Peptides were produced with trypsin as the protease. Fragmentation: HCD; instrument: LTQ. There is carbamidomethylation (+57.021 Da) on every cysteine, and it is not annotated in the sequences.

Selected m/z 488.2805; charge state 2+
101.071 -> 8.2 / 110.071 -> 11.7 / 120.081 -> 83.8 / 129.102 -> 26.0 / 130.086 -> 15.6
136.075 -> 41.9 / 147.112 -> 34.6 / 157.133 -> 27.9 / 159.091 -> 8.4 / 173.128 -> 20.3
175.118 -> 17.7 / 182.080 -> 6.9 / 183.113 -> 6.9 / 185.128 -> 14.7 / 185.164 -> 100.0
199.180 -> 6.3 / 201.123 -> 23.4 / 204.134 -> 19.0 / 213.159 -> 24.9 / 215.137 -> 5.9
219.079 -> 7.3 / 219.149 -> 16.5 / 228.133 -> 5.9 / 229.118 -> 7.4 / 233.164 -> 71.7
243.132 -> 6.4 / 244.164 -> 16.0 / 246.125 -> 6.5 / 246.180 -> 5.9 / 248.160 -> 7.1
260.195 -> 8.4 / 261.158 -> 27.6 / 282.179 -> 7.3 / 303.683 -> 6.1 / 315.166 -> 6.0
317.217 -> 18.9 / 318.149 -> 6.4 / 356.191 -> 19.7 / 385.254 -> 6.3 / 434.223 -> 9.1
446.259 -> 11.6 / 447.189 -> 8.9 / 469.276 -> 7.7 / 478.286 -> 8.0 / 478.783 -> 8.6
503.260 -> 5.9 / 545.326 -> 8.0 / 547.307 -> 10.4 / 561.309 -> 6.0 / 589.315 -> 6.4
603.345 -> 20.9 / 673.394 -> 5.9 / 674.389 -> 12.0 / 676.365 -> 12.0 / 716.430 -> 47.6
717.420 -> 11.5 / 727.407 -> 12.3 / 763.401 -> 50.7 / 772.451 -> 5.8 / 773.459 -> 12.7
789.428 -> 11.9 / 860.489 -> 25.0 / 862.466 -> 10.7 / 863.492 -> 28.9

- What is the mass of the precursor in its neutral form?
  974.546 Da; that is (m/z − 1.00728) times 2.

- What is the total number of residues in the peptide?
  9 residues.

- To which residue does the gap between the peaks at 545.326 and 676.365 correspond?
  They sit 131.039 apart, and that matches methionine (M) (residue mass 131.040).

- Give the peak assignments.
  129.102 y1-H2O+
130.086 y1-NH3+
147.112 y1+
185.164 a2+
204.134 y2+
213.159 b2+
282.179 b3-H2O+
317.217 y3+
318.149 int. VSM
446.259 y4+
447.189 int. SMVE
545.326 y5+
676.365 y6+
763.401 y7+
862.466 y8+

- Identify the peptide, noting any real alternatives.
  LVSMVELGK 0.99

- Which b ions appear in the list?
  b2.